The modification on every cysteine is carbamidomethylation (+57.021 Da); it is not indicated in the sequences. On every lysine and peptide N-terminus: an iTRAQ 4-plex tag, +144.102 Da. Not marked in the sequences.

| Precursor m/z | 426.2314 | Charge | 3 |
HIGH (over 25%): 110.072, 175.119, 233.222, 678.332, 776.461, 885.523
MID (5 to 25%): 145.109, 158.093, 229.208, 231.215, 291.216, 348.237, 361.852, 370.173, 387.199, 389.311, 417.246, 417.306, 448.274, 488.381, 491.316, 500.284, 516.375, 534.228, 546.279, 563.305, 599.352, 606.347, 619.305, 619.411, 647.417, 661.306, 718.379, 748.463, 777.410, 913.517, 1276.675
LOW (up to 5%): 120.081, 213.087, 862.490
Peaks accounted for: 175.119: y1 +R; 387.199: y3 +PD; 500.284: y4 +L; 599.352: y5 +V; 448.274: b2 +FR; 563.305: b3 +D; 678.332: b4 +D; 777.410: b5 +V; 158.093: y1-17; 370.173: y3-17; 546.279: b3-17; 661.306: b4-17; 1276.675: p; 213.087: PD internal; 120.081: immonium F; 145.109: cleaved tag
Candidates, best first:
1. FRDDVLPDR (confident)
Elemental formula: C53[13C]3H89N16[15N]O17
Error: +2.4 ppm
Bond coverage: 6 of 8
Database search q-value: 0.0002
Source protein: Cytoplasmic membrane protein (ESCNG_400003, A0AB74EUD5)
Position in protein: 292-300
Protein's organism: Neisseria gonorrhoeae
Precursor neutral mass: 1275.672 Da
Residues whose order the peaks leave open: F1-R2, P7-D8
Another precursor seems to contribute: KVMEHAVSDLER (4+), giving 417.246: y3; 516.375: b2; 619.305: y5; 647.417: b3; 718.379: y6; 776.461: b4; 913.517: b5

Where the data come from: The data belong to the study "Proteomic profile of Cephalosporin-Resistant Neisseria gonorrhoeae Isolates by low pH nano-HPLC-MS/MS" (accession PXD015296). The sample material stems from Neisseria gonorrhoeae. Sample conditions: material: cells; medium: GC agar; time: 20 h growth; extract: whole-cell lysate, tryptic peptides; itraq channels: reference strain ATCC 49226 (114) and three cephalosporin-resistant clinical isolates (115, 116, 117). Digestion enzyme: trypsin. Which instrument? Q Exactive.